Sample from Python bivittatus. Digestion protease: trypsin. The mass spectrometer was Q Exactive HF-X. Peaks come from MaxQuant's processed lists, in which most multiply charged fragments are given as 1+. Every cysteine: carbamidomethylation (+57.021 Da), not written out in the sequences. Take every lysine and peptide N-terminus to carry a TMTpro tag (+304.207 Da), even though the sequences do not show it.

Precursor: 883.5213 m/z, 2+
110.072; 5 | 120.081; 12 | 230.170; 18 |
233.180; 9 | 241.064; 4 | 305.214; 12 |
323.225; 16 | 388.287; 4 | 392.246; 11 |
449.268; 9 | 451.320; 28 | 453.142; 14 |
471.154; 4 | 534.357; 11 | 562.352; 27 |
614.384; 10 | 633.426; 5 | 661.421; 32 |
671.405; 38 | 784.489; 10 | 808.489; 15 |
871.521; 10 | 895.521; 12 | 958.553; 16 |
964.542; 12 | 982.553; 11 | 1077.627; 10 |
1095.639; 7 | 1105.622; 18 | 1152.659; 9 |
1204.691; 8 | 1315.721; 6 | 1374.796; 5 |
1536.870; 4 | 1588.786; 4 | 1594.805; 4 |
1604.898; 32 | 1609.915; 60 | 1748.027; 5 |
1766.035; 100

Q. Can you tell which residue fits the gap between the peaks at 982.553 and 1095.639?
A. The step is 113.086; leucine or isoleucine (L/I) has residue mass 113.084 and matches it.

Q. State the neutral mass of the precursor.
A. 1765.028 Da, obtained as 2 × (m/z − 1.00728).

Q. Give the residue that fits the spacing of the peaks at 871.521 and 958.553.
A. The peaks are 87.032 apart, matching serine (S) with residue mass 87.032.

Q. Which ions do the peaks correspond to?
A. y1 +K 451.320 | y2 +Y 614.384 | y3 +G 671.405 | y4 +I 784.489 | y5 +S 871.521 | y6 +S 958.553 | y7 +F 1105.622 | y8 +V 1204.691 | y10 +GL 1374.796 | b1 +S 392.246 | b2 +G 449.268 | b3 +L 562.352 | b4 +V 661.421 | b5 +F 808.489 | b6 +S 895.521 | b7 +S 982.553 | b8 +I 1095.639 | b9 +G 1152.659 | b10 +Y 1315.721 | b7-H2O 964.542 | b8-H2O 1077.627 | a3 534.357 | a4 633.426 | parent 1766.035 | immonium F 120.081 | cleaved tag 305.214

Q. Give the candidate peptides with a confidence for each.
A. SGLVFSSIGYK (near certain)

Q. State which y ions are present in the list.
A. y1, y2, y3, y4, y5, y6, y7, y8 and y10.

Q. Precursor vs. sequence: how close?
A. Computed m/z 883.5208, giving +0.5 ppm error.

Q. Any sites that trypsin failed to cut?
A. No missed cleavages.